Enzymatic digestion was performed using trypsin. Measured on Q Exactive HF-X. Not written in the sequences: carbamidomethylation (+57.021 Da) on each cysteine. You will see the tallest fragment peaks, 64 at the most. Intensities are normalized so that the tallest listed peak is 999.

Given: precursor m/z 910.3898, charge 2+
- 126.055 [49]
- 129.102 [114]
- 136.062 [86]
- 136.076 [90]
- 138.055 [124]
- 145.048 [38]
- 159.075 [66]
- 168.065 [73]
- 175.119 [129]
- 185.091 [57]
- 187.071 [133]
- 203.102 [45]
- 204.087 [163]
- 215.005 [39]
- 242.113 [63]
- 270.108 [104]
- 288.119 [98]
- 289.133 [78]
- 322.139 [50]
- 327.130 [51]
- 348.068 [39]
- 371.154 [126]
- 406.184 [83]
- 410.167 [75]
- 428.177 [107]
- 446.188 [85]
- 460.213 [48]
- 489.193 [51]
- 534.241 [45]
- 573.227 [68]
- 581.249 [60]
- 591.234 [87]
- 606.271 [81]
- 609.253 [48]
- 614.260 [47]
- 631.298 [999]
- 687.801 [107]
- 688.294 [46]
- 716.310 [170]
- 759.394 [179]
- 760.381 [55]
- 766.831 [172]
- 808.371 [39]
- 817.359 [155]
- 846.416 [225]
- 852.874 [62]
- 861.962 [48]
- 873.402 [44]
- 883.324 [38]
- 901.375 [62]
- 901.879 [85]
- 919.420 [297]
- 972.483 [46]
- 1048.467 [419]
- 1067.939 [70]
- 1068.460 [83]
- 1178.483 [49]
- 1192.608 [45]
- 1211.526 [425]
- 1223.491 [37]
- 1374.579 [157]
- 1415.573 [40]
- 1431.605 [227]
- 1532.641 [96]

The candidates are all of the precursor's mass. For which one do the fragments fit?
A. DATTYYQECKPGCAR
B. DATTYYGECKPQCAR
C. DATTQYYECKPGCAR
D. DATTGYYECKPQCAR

D fits best.

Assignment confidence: near certain, 99%
Marked peaks: {"immonium Y": 136.076, "a2": 159.075, "y1": 175.119, "int(TT-H2O)": 185.091, "b2": 187.071, "int(TT)": 203.102, "b3-H2O": 270.108, "b3": 288.119, "int(CK)": 289.133, "int(TGY)": 322.139, "b4-H2O": 371.154, "y3": 406.184, "b5-H2O": 428.177, "b5": 446.188, "y7 2+": 460.213, "y4": 534.241, "b6-H2O": 591.234, "y9 2+": 606.271, "b6": 609.253, "y5-NH3": 614.260, "y5": 631.298, "y10 2+": 687.801, "y11 2+": 716.310, "y6": 759.394, "y12 2+": 766.831, "y13 2+": 817.359, "y14 2+": 852.874, "p-NH3 2+": 901.879, "y7": 919.420, "y8": 1048.467, "y9": 1211.526, "y10": 1374.579, "y11": 1431.605, "y12": 1532.641}